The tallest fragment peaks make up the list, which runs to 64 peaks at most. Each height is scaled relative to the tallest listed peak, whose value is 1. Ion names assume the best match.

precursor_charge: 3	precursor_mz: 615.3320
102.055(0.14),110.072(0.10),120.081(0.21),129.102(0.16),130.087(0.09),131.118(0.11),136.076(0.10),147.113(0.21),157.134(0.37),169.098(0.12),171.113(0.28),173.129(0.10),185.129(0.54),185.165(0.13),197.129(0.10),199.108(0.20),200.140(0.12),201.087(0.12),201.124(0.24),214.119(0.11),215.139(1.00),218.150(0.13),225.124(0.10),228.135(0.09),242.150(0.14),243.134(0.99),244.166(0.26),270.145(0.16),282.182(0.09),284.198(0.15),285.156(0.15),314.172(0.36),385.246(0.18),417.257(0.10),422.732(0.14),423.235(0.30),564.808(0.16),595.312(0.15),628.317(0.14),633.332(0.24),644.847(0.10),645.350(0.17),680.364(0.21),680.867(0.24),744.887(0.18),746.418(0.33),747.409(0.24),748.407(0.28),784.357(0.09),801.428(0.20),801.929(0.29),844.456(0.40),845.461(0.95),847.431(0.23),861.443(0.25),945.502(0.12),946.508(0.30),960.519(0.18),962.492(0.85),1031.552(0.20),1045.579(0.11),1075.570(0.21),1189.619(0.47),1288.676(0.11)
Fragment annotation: y1 +K = 147.113; y3 +NR = 417.257; y5 +SE = 633.332; y6 +L = 746.418; y7 +D = 861.443; y8 +T = 962.492; y9 +I = 1075.570; y10 +N = 1189.619; y10++ = 595.312; y11 +V = 1288.676; y11++ = 644.847; y12++ +A = 680.364; y13++ +E = 744.887; y14++ +L = 801.428; b2 +LQ(deam) = 243.134; y1-H2O = 129.102; y1-NH3 = 130.087; b2-H2O = 225.124; a2 = 215.139; int. AVN = 285.156; int. LEA = 314.172; immonium E = 102.055; y12++ isotope = 680.867; y14++ isotope = 801.929
Ranking: {"LQ(deam)LEAVNITDLSENRK": "98%"}
Mods: deamidation on Q2 | Precursor mass error: +3.0 ppm | Share of listed intensity explained: 47% | Source protein: Interleukin-1 receptor antagonist protein (IL1RN, P18510) | Organism: Homo sapiens | Precursor neutral mass: 1842.974 Da
Probably mixed in: ALVTPPAVFDAK (2+, m/z 614.85): b2 = 185.129; y2 = 218.150; b3 = 284.198; b4 = 385.246; y7 = 747.409; y8 = 844.456; y9 = 945.502

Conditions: The sample comes from Homo sapiens. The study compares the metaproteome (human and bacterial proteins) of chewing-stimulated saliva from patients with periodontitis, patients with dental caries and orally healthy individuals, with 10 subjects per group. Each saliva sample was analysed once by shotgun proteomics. Recorded for this sample: material: stimulated saliva; extract: LysC and trypsin digest; method: nano-LC C18 reversed phase, Q Exactive HF, top12 DDA HCD. Protease used: trypsin. Fragmentation was done with HCD.